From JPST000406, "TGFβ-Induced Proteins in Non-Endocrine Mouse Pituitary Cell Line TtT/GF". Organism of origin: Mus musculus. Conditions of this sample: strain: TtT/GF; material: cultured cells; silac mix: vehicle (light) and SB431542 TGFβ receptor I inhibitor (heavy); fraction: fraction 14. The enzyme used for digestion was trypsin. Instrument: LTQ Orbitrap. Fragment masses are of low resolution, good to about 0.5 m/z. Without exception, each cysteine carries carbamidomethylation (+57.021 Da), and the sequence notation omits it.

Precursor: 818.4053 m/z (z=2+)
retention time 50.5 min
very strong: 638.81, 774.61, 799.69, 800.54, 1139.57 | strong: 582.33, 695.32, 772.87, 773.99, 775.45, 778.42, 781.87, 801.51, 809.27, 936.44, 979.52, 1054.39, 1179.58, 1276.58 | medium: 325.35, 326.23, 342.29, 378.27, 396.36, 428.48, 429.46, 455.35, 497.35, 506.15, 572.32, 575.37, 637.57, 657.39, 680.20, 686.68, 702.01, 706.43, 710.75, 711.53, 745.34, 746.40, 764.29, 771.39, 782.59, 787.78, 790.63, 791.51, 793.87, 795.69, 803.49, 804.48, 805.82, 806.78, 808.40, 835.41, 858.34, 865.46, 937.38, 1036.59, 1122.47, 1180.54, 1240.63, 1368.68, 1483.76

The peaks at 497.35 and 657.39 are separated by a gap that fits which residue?
The gap comes to 160.04. The residue that fits is cysteine (C) with carbamidomethylation, residue mass 160.03.

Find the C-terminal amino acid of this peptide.
Lysine (K).

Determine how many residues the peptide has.
Length: 14 residues.

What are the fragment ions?
  396.36 y4
  582.33 y5 +W
  778.42 y7 +PV
  865.46 y8 +S
  979.52 y9 +N
  1139.57 y10 +C
  1276.58 y11 +H
  638.81 y11^2
  695.32 y12^2 +I
  497.35 b4
  657.39 b5 +C
  771.39 b6 +N
  858.34 b7 +S
  1054.39 b9 +PV
  1240.63 b10 +W
  1368.68 b12 +GA
  1483.76 b13 +D
  378.27 y4-H2O
  1122.47 y10-NH3
  342.29 b3-H2O
  1036.59 b9-H2O
  809.27 parent-H2O^2

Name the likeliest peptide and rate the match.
{"FVIHCNSPVWGADK[+6.0201]": 0.99}